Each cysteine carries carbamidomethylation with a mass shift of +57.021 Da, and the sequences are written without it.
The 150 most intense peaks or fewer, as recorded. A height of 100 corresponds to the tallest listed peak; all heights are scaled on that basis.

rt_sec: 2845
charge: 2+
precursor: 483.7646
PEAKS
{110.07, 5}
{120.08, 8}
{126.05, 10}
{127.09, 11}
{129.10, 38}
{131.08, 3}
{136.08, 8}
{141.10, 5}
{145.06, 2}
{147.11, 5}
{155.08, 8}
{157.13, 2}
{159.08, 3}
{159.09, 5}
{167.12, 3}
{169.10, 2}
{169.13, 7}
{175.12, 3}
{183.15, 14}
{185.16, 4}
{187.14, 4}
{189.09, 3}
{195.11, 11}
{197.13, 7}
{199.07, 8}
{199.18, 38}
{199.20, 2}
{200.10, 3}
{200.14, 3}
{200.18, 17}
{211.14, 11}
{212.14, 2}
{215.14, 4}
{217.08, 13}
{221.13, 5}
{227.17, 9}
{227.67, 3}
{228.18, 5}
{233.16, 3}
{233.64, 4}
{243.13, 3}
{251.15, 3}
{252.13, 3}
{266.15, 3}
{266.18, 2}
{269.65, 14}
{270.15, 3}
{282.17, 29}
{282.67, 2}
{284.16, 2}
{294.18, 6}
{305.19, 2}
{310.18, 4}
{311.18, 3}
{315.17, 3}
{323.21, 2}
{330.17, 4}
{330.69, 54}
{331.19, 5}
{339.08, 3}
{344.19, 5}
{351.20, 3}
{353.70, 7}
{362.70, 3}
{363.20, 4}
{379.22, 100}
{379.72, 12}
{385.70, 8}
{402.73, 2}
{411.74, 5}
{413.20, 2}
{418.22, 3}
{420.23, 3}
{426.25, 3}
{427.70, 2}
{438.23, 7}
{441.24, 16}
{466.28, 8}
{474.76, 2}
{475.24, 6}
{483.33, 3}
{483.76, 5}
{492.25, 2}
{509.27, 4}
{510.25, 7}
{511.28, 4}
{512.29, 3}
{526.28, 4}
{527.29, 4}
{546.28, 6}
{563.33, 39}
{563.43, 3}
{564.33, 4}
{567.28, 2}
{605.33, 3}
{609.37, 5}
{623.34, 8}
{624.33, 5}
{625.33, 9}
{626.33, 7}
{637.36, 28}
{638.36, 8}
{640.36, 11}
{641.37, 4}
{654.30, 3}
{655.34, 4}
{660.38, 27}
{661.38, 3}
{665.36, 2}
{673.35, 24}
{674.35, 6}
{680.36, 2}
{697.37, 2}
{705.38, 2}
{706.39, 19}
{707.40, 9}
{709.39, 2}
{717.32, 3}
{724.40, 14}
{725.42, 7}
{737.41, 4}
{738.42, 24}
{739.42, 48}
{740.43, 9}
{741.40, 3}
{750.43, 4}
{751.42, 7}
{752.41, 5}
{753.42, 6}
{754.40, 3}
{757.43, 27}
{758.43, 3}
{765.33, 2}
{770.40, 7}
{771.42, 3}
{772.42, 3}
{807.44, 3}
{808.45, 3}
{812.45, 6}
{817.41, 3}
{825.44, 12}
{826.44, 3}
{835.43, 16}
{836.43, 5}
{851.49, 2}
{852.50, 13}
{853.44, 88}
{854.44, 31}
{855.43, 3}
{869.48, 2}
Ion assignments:
853.44 → y7
129.10 → y1-H2O
854.44 → y7 isotope
673.35 → b6
706.39 → y6-H2O
441.24 → y3
835.43 → y7-H2O
269.65 → y4++
724.40 → y6
625.33 → y5
120.08 → immonium F
353.70 → y6-H2O++
674.35 → b6 isotope
475.24 → precursor-NH3++
294.18 → y2
147.11 → y1
836.43 → y7-H2O isotope
526.28 → b5
655.34 → b6-H2O
215.14 → a2
243.13 → b2
362.70 → y6++
266.15 → int VSP-H2O
418.22 → y7-H2O++
413.20 → int EVSP
284.16 → int VSP
474.76 → precursor-H2O++
Possible identities:
1. LEVSPFFK, 99%
Modifications: none
Calculated monoisotopic mass: 965.5222 Da
Explained intensity: 26%
Bond coverage: 7 of 7
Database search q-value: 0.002
Specificity: one end was not made by the enzyme
Residues whose order the peaks leave open: none

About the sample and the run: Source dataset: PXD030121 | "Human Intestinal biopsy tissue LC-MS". Source organism: Homo sapiens. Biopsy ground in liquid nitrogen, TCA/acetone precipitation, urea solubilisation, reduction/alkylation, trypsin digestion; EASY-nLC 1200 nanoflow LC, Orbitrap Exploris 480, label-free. The sample: material: colon biopsy tissue; clinical group: severe ulcerative colitis; treatment: none (no infliximab history). Digestion: trypsin. The instrument was Orbitrap Exploris 480, and the fragmentation method was HCD.